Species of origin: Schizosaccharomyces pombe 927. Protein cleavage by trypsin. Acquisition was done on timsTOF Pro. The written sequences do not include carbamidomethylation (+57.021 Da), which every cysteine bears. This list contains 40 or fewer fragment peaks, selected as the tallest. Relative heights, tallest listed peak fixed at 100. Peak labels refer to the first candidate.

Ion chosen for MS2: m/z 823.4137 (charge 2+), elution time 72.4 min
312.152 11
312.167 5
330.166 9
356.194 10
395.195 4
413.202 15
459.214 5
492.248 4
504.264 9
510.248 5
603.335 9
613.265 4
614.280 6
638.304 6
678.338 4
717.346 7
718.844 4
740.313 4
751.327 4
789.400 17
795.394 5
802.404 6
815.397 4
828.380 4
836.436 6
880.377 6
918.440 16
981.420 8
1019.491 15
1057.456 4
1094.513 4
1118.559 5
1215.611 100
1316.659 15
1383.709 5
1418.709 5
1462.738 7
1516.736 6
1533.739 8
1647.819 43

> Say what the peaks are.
{"y(4)": 504.26, "y(5)": 603.34, "y(7)": 789.40, "y(8)": 918.44, "y(9)": 1019.49, "y(9)++": 510.25, "y(10)": 1118.56, "y(11)": 1215.61, "y(12)": 1316.66, "b(3)": 330.17, "b(3)-H2O": 312.15, "b(4)-H2O": 413.20}

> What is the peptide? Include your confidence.
DLTTPVTEGEVDELK [0.99]

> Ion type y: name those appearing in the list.
y4, y5, y7, y8, y9, y10, y11 and y12.

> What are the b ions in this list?
b3.